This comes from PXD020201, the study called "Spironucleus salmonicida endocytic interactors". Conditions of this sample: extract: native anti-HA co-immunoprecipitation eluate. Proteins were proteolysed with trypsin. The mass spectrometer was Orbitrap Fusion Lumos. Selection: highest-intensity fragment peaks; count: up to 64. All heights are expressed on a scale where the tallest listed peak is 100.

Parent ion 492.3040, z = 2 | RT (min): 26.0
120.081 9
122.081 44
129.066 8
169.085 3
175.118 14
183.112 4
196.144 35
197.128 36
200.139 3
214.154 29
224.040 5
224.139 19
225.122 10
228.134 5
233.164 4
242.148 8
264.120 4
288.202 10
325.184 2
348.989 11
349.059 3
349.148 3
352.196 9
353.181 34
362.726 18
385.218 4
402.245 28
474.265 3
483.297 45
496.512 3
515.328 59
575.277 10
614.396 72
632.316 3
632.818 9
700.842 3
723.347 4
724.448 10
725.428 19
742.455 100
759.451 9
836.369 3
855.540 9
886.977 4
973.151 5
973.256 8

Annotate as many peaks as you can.
- 175.118: y1 +R
- 288.202: y2 +I
- 402.245: y3 +N
- 515.328: y4 +L
- 614.396: y5 +V
- 742.455: y6 +Q
- 855.540: y7 +I
- 242.148: b2 +QI
- 385.218: y3-NH3
- 725.428: y6-NH3
- 224.139: b2-H2O
- 225.122: b2-NH3
- 352.196: b3-H2O
- 353.181: b3-NH3
- 214.154: a2
- 483.297: precursor-H2O^2+
- 200.139: int(QV-CO)
- 228.134: int(QV)

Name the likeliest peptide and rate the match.
QIQVLNIR
Match probability: 99%

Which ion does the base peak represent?
The peak at m/z 742.455 is the ion y6, which here means the last 6 residues (QVLNIR), charge 1+.